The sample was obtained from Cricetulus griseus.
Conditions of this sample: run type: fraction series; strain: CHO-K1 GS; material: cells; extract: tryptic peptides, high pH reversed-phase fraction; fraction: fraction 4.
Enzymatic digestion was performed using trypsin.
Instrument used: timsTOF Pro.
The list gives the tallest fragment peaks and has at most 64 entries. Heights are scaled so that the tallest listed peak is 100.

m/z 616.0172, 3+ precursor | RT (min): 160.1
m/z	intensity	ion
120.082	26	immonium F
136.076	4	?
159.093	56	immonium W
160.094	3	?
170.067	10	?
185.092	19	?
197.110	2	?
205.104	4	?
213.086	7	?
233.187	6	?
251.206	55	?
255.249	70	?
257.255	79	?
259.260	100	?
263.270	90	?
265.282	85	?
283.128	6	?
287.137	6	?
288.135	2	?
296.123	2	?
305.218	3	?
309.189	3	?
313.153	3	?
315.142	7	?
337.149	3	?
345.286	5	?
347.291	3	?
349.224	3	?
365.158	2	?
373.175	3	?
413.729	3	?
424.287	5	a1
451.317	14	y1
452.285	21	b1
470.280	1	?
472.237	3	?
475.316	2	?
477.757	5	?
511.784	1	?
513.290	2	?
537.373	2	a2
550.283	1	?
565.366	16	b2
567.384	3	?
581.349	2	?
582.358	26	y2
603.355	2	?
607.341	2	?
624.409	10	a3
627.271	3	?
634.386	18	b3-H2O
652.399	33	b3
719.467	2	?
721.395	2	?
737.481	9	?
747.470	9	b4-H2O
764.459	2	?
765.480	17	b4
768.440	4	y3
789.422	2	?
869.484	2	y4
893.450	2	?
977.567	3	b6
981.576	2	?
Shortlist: {"[TMTpro]-FLSLPDTWMK[TMTpro]": 0.99}
PTMs: a TMTpro tag on the N-terminus and a TMTpro tag on K10 | Calculated monoisotopic mass: 1845.0356 Da | Share of listed intensity explained: 29% | Backbone bonds with an ion: 8 of 9 | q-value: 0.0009